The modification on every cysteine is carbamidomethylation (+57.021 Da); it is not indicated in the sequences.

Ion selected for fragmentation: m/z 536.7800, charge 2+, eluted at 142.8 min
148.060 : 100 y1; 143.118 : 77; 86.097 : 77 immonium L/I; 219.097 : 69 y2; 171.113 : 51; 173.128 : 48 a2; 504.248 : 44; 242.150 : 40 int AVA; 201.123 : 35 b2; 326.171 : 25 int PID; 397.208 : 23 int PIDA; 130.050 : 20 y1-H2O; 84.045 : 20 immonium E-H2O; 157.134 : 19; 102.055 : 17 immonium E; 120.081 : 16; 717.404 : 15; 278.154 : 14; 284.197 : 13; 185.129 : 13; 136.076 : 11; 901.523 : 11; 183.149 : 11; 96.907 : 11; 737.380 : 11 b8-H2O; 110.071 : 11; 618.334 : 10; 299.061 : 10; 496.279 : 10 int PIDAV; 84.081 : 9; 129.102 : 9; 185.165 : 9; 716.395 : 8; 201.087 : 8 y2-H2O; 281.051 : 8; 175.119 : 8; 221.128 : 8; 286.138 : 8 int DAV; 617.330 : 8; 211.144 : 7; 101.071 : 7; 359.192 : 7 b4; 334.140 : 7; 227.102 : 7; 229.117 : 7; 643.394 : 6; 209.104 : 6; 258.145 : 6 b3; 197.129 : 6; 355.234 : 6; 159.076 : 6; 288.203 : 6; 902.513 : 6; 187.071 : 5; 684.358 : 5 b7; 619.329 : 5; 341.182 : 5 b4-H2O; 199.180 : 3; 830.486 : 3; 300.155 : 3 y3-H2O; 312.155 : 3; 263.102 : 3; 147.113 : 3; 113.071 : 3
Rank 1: SLGTPIDAVAE, high
Chemical formula: C46H77N11O18 | Share of listed intensity explained: 51% | Bonds covered: 6 of 10 | Precursor neutral mass: 1071.545 Da | Cleavage: one end was not made by the enzyme

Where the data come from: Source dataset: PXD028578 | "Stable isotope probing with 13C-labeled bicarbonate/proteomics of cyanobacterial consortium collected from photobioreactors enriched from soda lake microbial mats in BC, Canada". Sample conditions: organism: cyanobacterial consortium (Candidatus Phormidium alkaliphilum with heterotrophic bacteria); material: cell pellet; treatment: 13C-bicarbonate (2% 13C); setting: stirred photobioreactor, 16:8 h light:dark. Enzymatic digestion was performed using trypsin. Acquisition details: instrument Q Exactive, fragmentation HCD.